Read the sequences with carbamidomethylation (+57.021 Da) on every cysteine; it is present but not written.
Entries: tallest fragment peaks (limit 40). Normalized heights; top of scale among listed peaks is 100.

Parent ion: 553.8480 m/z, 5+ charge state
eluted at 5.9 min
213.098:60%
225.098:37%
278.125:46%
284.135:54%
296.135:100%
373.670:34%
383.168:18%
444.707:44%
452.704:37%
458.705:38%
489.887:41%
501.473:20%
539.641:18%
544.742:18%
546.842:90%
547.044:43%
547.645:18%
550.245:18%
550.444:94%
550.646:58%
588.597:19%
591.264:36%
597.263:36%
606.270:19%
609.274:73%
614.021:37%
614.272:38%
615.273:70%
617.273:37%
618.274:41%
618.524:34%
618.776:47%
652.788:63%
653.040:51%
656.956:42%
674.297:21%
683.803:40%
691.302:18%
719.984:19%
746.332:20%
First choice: ASHSAHSTHSAHSTHSTHSAHSTHAGH - secure
Molecular formula: C111H161N45O40; Mass error: +3.2 ppm; Bond coverage: 14 of 26; Protein match: ATP-dependent RNA helicase DHX15 (DHX15, O43143); Protein's organism: Homo sapiens; Observed mass: 2764.204 Da
Ion assignments:
- 213.098: y_2+
- 225.098: internal SH
- 278.125: b_3-H2O+
- 284.135: y_3+
- 296.135: b_3+
- 373.670: y_7++
- 383.168: b_4+
- 452.704: y_9++
- 458.705: b_9++
- 489.887: y_14+++
- 539.641: y_26^5
- 550.245: precursor-H2O^5
- 550.444: precursor-NH3^5
- 550.646: precursor-NH3^5 13C
- 591.264: b_6+
- 597.263: b_12-H2O++
- 606.270: b_12++
- 609.274: y_6+
- 615.273: y_12++
- 617.273: y_18+++
- 683.803: y_13++
- 691.302: b_14-H2O++
- 746.332: y_7+

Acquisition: Taxonomy: Homo sapiens. Recorded for this sample: strain: A549; material: cells; treatment: TNF-alpha; extract: diGly ubiquitin remnant enrichment, SCX fractionation; method: SILAC labelling; fraction: 5. Fragmentation was done with HCD.